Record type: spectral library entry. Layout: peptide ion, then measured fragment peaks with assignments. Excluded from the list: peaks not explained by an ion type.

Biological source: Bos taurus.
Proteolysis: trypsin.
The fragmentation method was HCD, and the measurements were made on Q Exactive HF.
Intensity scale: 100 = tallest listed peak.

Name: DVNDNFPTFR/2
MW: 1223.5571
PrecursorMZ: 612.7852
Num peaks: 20
120.081 11 Imm-F
175.119 26 y1
181.097 5 int. PT-H2O
187.108 100 a2
199.108 23 int. PT
202.082 5 int. ND-CO
215.102 15 b2
230.077 13 int. ND
322.187 5 y2
329.142 4 b3
344.119 9 int. NDN
423.230 12 y3
503.262 10 y4-NH3
520.286 77 y4
667.353 26 y5
764.374 12 y6-NH3
781.396 32 y6
896.428 26 y7
993.441 14 y8-NH3
1010.467 46 y8
Confidence in the match: 99%

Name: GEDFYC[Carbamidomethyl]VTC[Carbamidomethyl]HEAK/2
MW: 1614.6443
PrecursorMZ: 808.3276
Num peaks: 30
110.071 8 Imm-H
120.080 19 Imm-F
129.102 23 y1-H2O
130.085 10 y1-NH3
136.074 19 Imm-Y
147.113 24 y1
159.076 20 a2
187.071 44 b2
201.123 8 y2-NH3
218.152 13 y2
235.107 22 int. DF-CO
245.078 7 int. ED
263.103 9 int. DF
284.085 8 b3-H2O
302.098 100 b3
329.182 9 y3-H2O
421.173 29 a4
449.165 12 b4
484.250 29 y4
502.712 9 y8^2
584.240 23 y9^2
627.253 7 y5-NH3
644.284 19 y5
745.328 70 y6
844.396 38 y7
987.411 13 y8-NH3
1004.426 95 y8
1167.494 68 y9
1314.559 9 y10
1429.588 8 y11
Confidence in the match: 99%

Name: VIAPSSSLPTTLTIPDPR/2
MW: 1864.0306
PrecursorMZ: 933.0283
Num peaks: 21
175.119 11 y1
185.092 7 int. PS
185.165 14 a2
197.129 3 int. TL-H2O
213.160 16 b2
215.140 8 int. TL
272.172 100 y2
284.197 3 b3
359.156 4 int. PSSS
472.239 5 int. PSSSL
484.249 7 y4
597.340 3 y5
642.348 3 b7
698.379 5 y6
791.431 3 y15^2
1013.558 3 y9
1110.611 58 y10
1223.706 5 y11
1397.772 4 y13
1581.846 10 y15
1652.907 3 y16
Confidence in the match: 99%

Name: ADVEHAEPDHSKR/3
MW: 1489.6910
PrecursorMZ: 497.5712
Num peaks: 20
110.071 42 Imm-H
159.075 19 a2
175.119 100 y1
187.071 24 b2
264.157 24 y4^2
286.135 9 b3
370.193 21 y6^2
390.245 21 y3
470.235 12 y8^2
473.891 9 y12^3
527.302 27 y4
529.755 8 y9-H2O^2
538.763 18 y9^2
552.231 10 b5
623.279 10 b6
710.330 14 y12^2
739.385 39 y6
752.314 11 b7
868.429 18 y7
939.466 23 y8
Confidence in the match: 99%

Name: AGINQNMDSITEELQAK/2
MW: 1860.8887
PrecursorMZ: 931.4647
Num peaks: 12
129.102 79 y1-H2O
147.113 85 y1
218.150 100 y2
242.151 33 b3
699.356 32 y6-H2O
717.375 40 y6
818.426 84 y7
887.418 60 y16-NH3^2
1018.538 42 y9
1133.570 87 y10
1264.602 64 y11
1378.640 68 y12
Confidence in the match: 90%